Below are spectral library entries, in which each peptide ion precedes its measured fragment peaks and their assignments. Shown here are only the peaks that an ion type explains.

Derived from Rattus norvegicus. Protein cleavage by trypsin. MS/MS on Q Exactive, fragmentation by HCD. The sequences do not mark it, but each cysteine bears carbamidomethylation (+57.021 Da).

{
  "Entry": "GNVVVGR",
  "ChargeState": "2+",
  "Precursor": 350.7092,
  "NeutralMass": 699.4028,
  "mz": [155.045,158.092,171.149,172.072,175.119,199.144,215.114,232.141,243.146,271.140,331.209,430.277,529.346],
  "height": [24,48,17,82,87,12,20,26,9,14,100,84,32],
  "ion": ["b2-NH3","y1-NH3","int. VV-CO","b2","y1","int. VV","y2-NH3","y2","a3","b3","y3","y4","y5"]
}
ID confidence: 99%

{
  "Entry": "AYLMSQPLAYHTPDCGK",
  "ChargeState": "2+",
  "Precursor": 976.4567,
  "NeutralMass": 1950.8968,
  "mz": [207.113,216.098,217.137,235.108,245.132,332.164,347.140,348.192,364.164,566.264,576.245,582.306,677.293,683.353,694.322,796.336,814.351,1048.457,1161.525,1240.567,1258.586,1275.605,1369.620,1376.652,1456.660,1473.677,1604.716],
  "height": [26,6,7,68,9,4,6,67,18,7,42,5,21,10,4,5,18,16,7,15,100,4,11,4,4,25,10],
  "ion": ["a2","int. SQ","int. LM-CO","b2","int. LM","int. LMS","y3-NH3","b3","y3","b5","y5","int. PLAYH","y6","int. PLAYHT","b6","y7-H2O","y7","y9","y10","y11-H2O","y11","b11","y12-NH3","b12","y13-NH3","y13","y14"]
}
ID confidence: 99%

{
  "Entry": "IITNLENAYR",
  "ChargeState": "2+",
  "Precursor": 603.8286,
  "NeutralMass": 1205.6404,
  "mz": [158.092,175.119,187.145,197.129,199.181,215.139,216.098,227.175,228.134,311.172,329.181,338.181,523.264,547.282,652.304,765.388,879.426,963.453,980.478,1093.560],
  "height": [6,25,5,5,75,8,20,20,9,5,8,4,16,9,27,19,24,10,100,10],
  "ion": ["y1-NH3","y1","int. IT-CO","int. IT-H2O","a2","int. IT","int. TN","b2","int. NL","int. ITN-H2O","int. ITN","y2","y4","y9²⁺","y5","y6","y7","y8-NH3","y8","y9"]
}
ID confidence: 99%

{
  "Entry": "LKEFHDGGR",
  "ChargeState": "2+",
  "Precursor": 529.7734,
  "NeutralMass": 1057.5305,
  "mz": [158.091,175.119,240.134,242.186,258.144,289.162,371.231,400.173,404.189,473.231,541.246,688.316,817.357],
  "height": [13,68,18,23,34,51,16,11,26,19,37,58,100],
  "ion": ["y1-NH3","y1","int. KE-H2O","b2","int. KE","y3","b3","y7-H2O²⁺","y4","y8²⁺","y5","y6","y7"]
}
ID confidence: 99%

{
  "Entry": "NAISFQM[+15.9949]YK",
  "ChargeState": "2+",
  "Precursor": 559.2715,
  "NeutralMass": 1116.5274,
  "mz": [147.112,158.092,186.087,299.171,393.213,457.212,585.268,668.336,732.332,755.369,819.368,868.456,932.461],
  "height": [48,100,91,34,12,12,13,13,24,55,77,28,31],
  "ion": ["y1","a2","b2","b3","y3-CH4SO","y3","y4","y5-CH4SO","y5","y6-CH4SO","y6","y7-CH4SO","y7"]
}
ID confidence: 99%